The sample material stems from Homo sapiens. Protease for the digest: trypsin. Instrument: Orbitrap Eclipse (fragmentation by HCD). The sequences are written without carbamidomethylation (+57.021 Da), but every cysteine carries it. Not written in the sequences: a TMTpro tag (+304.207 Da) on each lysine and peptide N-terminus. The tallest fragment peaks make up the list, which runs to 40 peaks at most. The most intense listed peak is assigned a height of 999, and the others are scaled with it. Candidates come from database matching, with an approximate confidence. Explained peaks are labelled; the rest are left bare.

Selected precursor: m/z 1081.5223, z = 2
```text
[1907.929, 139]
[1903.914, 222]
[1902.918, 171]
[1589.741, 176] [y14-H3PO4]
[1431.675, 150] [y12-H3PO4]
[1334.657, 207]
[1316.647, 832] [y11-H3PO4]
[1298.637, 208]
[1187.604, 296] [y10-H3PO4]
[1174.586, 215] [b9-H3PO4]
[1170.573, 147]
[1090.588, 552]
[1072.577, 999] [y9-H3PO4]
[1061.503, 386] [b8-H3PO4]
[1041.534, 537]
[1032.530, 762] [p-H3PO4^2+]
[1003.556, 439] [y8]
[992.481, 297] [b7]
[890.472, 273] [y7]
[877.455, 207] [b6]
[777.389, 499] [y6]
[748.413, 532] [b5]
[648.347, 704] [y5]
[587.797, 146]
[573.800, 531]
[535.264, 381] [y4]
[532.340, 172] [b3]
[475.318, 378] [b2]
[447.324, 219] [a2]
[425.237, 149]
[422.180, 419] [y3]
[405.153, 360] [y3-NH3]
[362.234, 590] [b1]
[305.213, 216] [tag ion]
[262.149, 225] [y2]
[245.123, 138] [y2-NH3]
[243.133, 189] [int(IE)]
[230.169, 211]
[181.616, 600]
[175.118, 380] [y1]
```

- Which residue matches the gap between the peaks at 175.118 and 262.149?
  The distance between the peaks is 87.031, which fits the residue mass of serine (S), 87.032.

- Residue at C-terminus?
  Arginine, R.

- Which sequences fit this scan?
  GLGTDEDS(ph)LIEIICSR [99%]

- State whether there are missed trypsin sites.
  Count: 0.

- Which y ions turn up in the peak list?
  y1, y2, y3, y4, y5, y6, y7 and y8.